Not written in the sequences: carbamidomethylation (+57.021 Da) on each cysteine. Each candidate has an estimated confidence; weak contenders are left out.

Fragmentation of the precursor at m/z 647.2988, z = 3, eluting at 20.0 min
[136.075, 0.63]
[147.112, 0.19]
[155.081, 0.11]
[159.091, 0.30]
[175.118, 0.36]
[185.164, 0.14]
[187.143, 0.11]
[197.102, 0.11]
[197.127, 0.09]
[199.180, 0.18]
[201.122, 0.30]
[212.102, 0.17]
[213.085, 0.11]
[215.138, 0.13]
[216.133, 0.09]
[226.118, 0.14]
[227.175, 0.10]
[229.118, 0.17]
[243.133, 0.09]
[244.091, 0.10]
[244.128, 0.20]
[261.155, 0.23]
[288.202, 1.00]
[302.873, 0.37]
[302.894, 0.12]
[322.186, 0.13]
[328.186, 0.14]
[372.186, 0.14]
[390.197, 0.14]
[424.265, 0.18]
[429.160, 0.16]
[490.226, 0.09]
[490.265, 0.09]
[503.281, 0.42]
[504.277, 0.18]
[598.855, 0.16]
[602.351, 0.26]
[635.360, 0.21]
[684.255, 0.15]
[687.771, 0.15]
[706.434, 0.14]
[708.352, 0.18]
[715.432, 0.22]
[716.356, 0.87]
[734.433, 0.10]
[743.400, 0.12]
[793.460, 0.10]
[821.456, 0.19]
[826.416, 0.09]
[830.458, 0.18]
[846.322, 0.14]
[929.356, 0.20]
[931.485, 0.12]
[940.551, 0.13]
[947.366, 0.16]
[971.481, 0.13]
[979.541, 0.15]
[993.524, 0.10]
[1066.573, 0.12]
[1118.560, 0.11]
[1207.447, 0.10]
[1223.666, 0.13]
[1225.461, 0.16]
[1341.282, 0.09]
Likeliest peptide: EADRN[Deamidated]DSGTYDLVLENK
Chance of being right: 90%
Other possibilities: n/a
Formula: C80H126N22O34
Calculated mass: 1938.8807 Da
Precursor error: -3.1 ppm
Bonds covered: 9 of 16
Source protein: Titin (Ttn, A2ASS6)
Observed mass: 1938.875 Da
Order taken from the database: E1-G8
Annotation: 136.075 is Y immonium | 147.112 is y1 | 244.128 is y2-NH3 | 261.155 is y2 | 328.186 is internal DLV | 372.186 is y3-H2O | 390.197 is y3 | 503.281 is y4 | 602.351 is y5 | 684.255 is b6-H2O | 715.432 is y6 | 830.458 is y7 | 846.322 is b8 | 929.356 is b9-H2O | 947.366 is b9 | 993.524 is y8 | 1207.447 is b11-H2O | 1225.461 is b11

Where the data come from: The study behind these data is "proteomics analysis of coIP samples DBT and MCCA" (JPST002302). The sample is from Mus musculus. Conditions of this sample: genotype: wild type; treatment: anti-MCCA antibody pull-down. Digest: trypsin. The measurements used Q Exactive as the mass spectrometer and HCD for fragmentation.